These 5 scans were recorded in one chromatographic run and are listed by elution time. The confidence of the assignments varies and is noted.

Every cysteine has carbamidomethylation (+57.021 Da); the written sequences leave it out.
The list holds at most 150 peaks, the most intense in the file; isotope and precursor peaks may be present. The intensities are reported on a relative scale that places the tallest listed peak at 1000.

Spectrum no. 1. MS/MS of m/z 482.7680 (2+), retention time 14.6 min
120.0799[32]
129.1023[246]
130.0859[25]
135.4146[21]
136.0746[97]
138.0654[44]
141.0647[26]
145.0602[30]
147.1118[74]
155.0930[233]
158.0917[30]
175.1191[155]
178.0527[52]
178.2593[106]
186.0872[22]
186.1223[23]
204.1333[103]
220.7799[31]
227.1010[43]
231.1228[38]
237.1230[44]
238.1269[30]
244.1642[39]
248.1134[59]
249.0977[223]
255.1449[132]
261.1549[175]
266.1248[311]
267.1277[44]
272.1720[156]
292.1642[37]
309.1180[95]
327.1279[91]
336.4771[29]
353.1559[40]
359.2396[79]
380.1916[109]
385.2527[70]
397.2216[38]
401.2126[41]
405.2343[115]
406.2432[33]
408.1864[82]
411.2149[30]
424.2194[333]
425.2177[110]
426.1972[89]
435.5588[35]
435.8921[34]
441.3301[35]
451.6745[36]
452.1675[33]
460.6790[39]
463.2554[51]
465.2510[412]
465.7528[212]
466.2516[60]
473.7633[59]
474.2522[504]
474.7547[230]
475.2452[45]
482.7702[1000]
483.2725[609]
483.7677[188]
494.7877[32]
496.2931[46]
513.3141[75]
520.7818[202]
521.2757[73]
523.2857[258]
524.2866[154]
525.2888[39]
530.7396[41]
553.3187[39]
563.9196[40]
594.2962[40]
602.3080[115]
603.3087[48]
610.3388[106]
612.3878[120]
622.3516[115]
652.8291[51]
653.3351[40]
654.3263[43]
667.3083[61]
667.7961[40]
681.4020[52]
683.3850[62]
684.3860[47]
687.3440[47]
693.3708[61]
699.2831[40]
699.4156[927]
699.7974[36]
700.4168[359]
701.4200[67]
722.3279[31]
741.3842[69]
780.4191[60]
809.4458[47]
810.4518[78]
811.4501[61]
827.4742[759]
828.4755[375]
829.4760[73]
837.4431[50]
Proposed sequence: HQSVQLPR
Estimated confidence: high
Peak assignments:
y1-17	158.0917
y1	175.1191
b2-18	248.1134
b2-17	249.0977
y2-17	255.1449
b2	266.1248
b2 iso1	267.1277
y2	272.1720
b3	353.1559
y3	385.2527
y7-18^2	405.2343
parent-18^2	473.7633
parent-17^2	474.2522
parent-17^2 iso1	474.7547
parent^2	482.7702
parent^2 iso1	483.2725
y4-17	496.2931
y4	513.3141
y5	612.3878
y6-18	681.4020
b6	693.3708
y6	699.4156
y6 iso1	700.4168
y6 iso2	701.4200
y7-17	810.4518
y7-17 iso1	811.4501
y7	827.4742
y7 iso1	828.4755
y7 iso2	829.4760
Probably mixed in: QGGTVVYGGK (2+), giving y1 147.1118, b2 186.0872, y2 204.1333, y3 261.1549, y4 424.2194, y5 523.2857, y9 837.4431

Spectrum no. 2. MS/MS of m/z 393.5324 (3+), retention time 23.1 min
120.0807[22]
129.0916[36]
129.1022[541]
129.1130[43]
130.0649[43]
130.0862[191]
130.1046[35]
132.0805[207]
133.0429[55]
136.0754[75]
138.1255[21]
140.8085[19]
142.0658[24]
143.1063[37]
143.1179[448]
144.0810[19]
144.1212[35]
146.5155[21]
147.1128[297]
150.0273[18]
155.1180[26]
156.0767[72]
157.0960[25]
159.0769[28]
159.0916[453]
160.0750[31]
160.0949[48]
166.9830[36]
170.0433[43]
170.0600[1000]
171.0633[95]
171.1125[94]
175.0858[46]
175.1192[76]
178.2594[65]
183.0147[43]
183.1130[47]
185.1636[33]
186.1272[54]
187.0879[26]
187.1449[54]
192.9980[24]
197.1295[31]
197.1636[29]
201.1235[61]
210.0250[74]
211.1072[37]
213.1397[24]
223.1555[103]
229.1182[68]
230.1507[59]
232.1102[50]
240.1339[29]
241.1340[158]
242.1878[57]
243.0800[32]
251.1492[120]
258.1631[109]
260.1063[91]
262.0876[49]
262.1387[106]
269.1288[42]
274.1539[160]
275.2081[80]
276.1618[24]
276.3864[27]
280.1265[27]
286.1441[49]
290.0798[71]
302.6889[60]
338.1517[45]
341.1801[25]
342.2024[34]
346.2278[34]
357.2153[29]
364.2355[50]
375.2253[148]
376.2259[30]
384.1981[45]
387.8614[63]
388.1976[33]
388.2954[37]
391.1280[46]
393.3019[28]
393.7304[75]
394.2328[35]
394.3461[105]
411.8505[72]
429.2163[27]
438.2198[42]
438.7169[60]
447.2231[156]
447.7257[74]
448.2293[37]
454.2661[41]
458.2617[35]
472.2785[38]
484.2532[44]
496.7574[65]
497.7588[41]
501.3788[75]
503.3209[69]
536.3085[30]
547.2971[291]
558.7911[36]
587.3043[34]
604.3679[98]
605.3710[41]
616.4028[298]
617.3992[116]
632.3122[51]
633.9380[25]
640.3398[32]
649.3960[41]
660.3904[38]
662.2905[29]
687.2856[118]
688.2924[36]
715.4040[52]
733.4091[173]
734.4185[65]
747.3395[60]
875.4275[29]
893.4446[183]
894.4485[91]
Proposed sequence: WVCETKLDK
Estimated confidence: high
Peak assignments:
y1-18	129.1022
y1-17	130.0862
imm. C(cam)	133.0429
y1	147.1128
imm. W	159.0916
imm. W iso1	160.0949
a2	258.1631
y2	262.1387
y5^2	302.6889
y3-18	357.2153
y3	375.2253
y3 iso1	376.2259
parent-17^3	387.8614
parent-17^3 iso1	388.1976
CET internal	391.1280
y7-18^2	438.2198
y7-17^2	438.7169
y7^2	447.2231
y7^2 iso1	447.7257
y7^2 iso2	448.2293
TKLD internal	458.2617
ETKL internal	472.2785
y8^2	496.7574
y4	503.3209
y5	604.3679
y5 iso1	605.3710
y6-18	715.4040
y6	733.4091
y6 iso1	734.4185
y7-18	875.4275
y7	893.4446
y7 iso1	894.4485

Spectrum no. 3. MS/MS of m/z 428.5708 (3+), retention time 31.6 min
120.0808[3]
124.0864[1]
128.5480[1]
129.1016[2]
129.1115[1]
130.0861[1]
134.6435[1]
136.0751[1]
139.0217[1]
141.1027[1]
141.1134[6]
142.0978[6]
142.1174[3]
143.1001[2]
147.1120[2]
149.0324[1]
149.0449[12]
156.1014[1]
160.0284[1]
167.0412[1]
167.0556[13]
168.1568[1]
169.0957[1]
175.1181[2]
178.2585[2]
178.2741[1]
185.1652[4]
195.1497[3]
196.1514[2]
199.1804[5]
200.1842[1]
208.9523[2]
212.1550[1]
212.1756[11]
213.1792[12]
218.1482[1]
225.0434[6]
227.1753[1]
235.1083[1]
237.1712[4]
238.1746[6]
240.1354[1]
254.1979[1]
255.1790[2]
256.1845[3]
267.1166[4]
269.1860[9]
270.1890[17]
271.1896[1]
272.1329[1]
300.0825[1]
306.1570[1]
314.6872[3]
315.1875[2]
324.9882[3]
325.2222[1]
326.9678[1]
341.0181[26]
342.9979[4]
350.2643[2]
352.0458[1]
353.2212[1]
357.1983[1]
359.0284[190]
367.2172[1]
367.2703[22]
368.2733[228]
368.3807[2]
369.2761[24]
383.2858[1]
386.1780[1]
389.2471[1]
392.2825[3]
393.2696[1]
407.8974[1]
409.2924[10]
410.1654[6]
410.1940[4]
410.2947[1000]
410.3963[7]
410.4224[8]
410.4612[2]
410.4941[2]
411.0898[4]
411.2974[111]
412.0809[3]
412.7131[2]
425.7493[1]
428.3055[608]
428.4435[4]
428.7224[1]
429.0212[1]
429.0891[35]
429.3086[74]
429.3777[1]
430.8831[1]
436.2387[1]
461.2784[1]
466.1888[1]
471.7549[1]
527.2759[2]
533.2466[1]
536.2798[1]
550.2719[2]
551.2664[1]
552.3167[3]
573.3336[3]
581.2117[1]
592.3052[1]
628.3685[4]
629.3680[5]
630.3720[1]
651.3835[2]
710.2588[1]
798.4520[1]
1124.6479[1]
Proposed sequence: VIEGSFVYKGGK
Estimated confidence: low
Peak assignments:
imm. F	120.0808
y1-18	129.1016
y1-17	130.0861
imm. Y	136.0751
y1	147.1120
a2	185.1652
b2-18	195.1497
y4	389.2471
y9^2	471.7549
y10-18^2	527.2759
y10^2	536.2798
y5	552.3167
y6	651.3835
y7	798.4520

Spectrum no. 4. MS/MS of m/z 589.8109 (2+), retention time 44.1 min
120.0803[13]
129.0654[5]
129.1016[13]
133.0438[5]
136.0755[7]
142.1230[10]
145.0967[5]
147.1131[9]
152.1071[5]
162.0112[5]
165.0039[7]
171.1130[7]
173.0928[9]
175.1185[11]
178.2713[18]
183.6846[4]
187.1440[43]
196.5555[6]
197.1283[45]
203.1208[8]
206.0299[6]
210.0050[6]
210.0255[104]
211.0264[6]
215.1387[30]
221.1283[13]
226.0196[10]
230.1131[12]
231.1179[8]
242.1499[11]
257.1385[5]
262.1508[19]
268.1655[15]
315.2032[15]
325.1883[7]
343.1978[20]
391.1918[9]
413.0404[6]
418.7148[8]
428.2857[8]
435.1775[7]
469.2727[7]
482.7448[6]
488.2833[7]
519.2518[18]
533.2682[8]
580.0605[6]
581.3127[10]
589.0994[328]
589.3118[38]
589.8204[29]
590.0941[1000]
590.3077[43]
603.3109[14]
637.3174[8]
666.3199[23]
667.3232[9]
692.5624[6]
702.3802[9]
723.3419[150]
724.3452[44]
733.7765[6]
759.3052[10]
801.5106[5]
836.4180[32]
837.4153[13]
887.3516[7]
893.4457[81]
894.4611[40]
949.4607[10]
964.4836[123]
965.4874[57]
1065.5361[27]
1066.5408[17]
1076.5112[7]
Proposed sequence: LTAGLGFQESR
Estimated confidence: high
Peak assignments:
imm. F	120.0803
AG internal	129.0654
TA-28 internal	145.0967
GL internal	171.1130
TA internal	173.0928
y1	175.1185
a2	187.1440
b2-18	197.1283
b2	215.1387
TAG internal	230.1131
AGL internal	242.1499
y2	262.1508
b3-18	268.1655
a4	315.2032
b4-18	325.1883
b4	343.1978
y3	391.1918
y7^2	418.7148
y9^2	482.7448
y4	519.2518
y10^2	533.2682
y5	666.3199
y5 iso1	667.3232
y6	723.3419
y6 iso1	724.3452
y7	836.4180
y7 iso1	837.4153
y8	893.4457
y9	964.4836
y9 iso1	965.4874
y10	1065.5361
y10 iso1	1066.5408

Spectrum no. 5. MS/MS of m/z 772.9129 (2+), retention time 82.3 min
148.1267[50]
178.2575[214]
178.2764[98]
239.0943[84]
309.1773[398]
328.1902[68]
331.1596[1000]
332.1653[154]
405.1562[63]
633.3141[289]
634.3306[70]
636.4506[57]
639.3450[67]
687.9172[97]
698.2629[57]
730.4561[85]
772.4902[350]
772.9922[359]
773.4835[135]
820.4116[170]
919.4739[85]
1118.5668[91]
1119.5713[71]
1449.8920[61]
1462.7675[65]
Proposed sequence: VDIVQAVWSPFQR
Estimated confidence: fairly high
Peak assignments:
b3	328.1902
y5	634.3306
y6	820.4116
y7	919.4739
y9	1118.5668
y9 iso1	1119.5713

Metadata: Sample: Mus musculus. Recorded for this sample: material: liver; time: adult; extract: 80S ribosome (monosome) proteins. The proteins had been digested by trypsin. Fragment spectra were generated by HCD and measured on Orbitrap Fusion Lumos.